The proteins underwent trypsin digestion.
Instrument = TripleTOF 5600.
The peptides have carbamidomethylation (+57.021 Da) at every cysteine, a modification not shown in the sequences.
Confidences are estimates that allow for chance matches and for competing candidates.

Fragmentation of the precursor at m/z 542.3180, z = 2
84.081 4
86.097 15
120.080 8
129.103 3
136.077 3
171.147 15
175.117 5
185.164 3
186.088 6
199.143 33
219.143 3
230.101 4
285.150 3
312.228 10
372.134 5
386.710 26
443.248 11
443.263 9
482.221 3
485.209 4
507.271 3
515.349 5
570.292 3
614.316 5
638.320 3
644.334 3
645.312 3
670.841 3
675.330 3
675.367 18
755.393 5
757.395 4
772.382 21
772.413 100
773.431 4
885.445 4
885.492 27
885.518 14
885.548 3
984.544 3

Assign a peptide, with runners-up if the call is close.
VVLPCNLLR
Match confidence: 99%

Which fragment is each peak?
imm L/I (86.097), a2 (171.147), y1 (175.117), b2 (199.143), b3 (312.228), int PCN (372.134), y6++ (386.710), y7++ (443.248), y5 (675.367), y6-NH3 (755.393), y6 (772.413), y7 (885.492)